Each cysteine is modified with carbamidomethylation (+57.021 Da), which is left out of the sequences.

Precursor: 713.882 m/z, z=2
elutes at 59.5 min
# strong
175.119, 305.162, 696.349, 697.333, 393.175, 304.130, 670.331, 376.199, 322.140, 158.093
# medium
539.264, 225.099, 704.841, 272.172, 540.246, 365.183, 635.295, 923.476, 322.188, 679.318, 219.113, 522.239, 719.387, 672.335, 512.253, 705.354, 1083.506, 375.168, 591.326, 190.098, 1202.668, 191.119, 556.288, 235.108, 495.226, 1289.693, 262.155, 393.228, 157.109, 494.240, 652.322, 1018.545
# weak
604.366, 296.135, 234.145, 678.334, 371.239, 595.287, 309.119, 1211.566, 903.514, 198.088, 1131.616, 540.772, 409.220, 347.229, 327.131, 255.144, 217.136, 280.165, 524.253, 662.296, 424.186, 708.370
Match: HSAIDAIDKELSK
Assignment confidence: probable, 90%
Mods: none
Chemical formula: C61H103N17O22
Intensity explained: 10%
Bonds covered: 10 of 12
Measured neutral mass: 1425.749 Da
Matched peaks: 225.099 -> b2, 234.145 -> y2, 296.135 -> b3, 347.229 -> y3, 409.220 -> b4, 524.253 -> b5, 540.772 -> b10 2+, 595.287 -> b6, 604.366 -> y5, 708.370 -> b7, 719.387 -> y6, 903.514 -> y8, 1018.545 -> y9, 1131.616 -> y10, 1202.668 -> y11, 1289.693 -> y12
Another precursor seems to contribute: QSQCGFQGYVPR, 2+, precursor 713.83. Ions: 175.119 -> y1, 272.172 -> y2, 371.239 -> y3, 591.326 -> y5, 923.476 -> y8, 1083.506 -> y9, 1211.566 -> y10

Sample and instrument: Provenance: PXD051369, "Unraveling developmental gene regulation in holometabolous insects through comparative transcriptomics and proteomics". Species sampled: Bombyx mori. Recorded for this sample: material: whole animal; time: pupa, day 3 post-pupation; stage: pupa. The digest was prepared with trypsin. These are HCD spectra acquired on Orbitrap Exploris 480.